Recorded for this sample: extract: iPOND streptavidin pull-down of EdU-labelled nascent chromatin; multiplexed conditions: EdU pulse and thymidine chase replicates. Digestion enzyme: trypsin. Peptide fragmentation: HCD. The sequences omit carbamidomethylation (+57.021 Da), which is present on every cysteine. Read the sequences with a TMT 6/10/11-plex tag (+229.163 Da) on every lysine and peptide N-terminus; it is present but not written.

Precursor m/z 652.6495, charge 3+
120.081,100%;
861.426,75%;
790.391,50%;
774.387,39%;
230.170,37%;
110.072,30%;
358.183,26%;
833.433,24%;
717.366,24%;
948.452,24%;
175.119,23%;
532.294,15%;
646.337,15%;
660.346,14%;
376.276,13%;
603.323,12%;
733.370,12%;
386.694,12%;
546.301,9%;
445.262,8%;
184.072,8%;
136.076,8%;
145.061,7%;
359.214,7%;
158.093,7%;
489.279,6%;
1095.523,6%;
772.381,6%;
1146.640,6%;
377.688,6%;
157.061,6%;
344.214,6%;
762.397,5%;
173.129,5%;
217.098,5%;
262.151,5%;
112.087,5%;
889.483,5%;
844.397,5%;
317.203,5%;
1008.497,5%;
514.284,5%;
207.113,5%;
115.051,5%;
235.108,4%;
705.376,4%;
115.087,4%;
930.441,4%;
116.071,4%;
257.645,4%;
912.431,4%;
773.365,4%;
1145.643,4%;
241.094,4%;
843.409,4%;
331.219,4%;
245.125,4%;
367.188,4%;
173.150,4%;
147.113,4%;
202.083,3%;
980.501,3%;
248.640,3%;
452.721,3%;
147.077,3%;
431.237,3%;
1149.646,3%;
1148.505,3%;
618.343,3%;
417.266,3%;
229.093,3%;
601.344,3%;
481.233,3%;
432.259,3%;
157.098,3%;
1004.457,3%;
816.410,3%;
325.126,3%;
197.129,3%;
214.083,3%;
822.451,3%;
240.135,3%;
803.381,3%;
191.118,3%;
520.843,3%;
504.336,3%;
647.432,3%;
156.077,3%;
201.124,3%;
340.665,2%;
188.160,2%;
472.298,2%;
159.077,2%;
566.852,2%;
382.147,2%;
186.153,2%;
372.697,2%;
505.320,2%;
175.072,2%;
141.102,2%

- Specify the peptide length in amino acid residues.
  20 residues long.

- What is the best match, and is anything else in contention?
  NTSNSGAFSSGGGGGGGLSR
Match probability: 99%

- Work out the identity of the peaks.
  m/z 175.119: y1
m/z 262.151: y2
m/z 432.259: y4
m/z 489.279: y5
m/z 546.301: y6
m/z 603.323: y7
m/z 660.346: y8
m/z 717.366: y9
m/z 774.387: y10
m/z 948.452: y12
m/z 344.214: b1
m/z 445.262: b2
m/z 532.294: b3
m/z 646.337: b4
m/z 733.370: b5
m/z 790.391: b6
m/z 861.426: b7
m/z 1008.497: b8
m/z 1095.523: b9
m/z 158.093: y1-17
m/z 245.125: y2-17
m/z 930.441: y12-18
m/z 514.284: b3-18
m/z 772.381: b6-18
m/z 773.365: b6-17
m/z 844.397: b7-17
m/z 417.266: a2
m/z 618.343: a4
m/z 705.376: a5
m/z 762.397: a6
m/z 833.433: a7
m/z 980.501: a8
m/z 115.051: internal-GG
m/z 145.061: internal-SG
m/z 147.077: internal-SS-28
m/z 157.061: internal-SS-18
m/z 173.129: internal-LS-28
m/z 175.072: internal-SS
m/z 184.072: internal-SN-18
m/z 201.124: internal-LS
m/z 202.083: internal-SN
m/z 207.113: internal-FS-28
m/z 217.098: internal-FS-18
m/z 229.093: internal-GGGG
m/z 235.108: internal-FS
m/z 112.087: imm(R-17)
m/z 120.081: imm(F)
m/z 230.170: cleaved tag

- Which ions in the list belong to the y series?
  y1, y2, y4, y5, y6, y7, y8, y9, y10 and y12.